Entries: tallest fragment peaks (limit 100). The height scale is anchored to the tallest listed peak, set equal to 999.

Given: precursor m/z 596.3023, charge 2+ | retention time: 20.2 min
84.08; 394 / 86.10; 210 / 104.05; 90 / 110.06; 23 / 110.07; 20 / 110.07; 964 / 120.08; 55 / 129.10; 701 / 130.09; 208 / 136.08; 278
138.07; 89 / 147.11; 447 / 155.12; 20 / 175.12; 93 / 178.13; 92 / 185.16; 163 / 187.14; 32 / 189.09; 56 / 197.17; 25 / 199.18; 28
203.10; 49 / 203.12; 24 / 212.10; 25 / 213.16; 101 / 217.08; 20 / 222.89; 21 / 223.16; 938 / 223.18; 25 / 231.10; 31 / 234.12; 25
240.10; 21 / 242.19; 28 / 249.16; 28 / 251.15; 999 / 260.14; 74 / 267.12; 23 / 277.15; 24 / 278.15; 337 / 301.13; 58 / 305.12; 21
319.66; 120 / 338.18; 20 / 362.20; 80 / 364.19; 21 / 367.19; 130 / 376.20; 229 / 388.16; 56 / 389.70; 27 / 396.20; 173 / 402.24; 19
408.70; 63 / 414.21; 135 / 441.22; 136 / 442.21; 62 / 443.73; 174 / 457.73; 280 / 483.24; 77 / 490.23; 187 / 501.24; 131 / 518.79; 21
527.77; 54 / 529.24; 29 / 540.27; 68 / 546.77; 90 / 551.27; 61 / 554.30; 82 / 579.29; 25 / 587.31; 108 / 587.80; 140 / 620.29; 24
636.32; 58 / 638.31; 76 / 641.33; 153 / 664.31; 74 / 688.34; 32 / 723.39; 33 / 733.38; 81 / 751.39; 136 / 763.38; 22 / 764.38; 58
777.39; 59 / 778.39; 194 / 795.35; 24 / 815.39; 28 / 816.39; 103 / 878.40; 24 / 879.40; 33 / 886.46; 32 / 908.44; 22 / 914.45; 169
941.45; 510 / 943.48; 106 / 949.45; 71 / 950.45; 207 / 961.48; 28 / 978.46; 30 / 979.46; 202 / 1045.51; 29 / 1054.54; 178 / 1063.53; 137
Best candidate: HLYHSLYMK
Match probability: 99%
Alternative assignments: none
Modifications: none
Calculated monoisotopic mass: 1190.5906 Da
Mass error: -0.5 ppm
Intensity explained: 71%
Bonds covered: 8 of 8
Protein match: Ribosomal protein L19 (PSYICH_LOCUS12467, A0A9P0GKA8)
Location: 118-126
Order not fixed by the main ion series: none
Assignments: K-NH3 immonium at 84.08 | L/I immonium at 86.10 | M immonium at 104.05 | H immonium at 110.07 | y1-H2O at 129.10 | y1-NH3 at 130.09 | Y immonium at 136.08 | y1 at 147.11 | a2 at 223.16 | internal-LY-CO at 249.16 | b2 at 251.15 | y2-H2O at 260.14 | internal-LY at 277.15 | y2 at 278.15 | internal-YH at 301.13 | b5²⁺ at 319.66 | internal-HSL at 338.18 | internal-SLY at 364.19 | b6-H2O²⁺ at 367.19 | b6²⁺ at 376.20 | internal-YHS at 388.16 | y6²⁺ at 389.70 | b3-H2O at 396.20 | b3 at 414.21 | y3 at 441.22 | b7²⁺ at 457.73 | internal-LYHS at 501.24 | y8²⁺ at 527.77 | b4 at 551.27 | y4 at 554.30 | b5-H2O at 620.29 | b5 at 638.31 | y5 at 641.33 | b6-H2O at 733.38 | b6 at 751.39 | y6 at 778.39 | a7 at 886.46 | b7 at 914.45 | y7 at 941.45 | y8 at 1054.54

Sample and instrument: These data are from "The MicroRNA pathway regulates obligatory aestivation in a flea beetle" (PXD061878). The origin of the sample is Psylliodes chrysocephalus. Recorded for this sample: material: whole body, adult females (pool of 4). Proteolysis was carried out with trypsin. These are HCD spectra acquired on Q Exactive.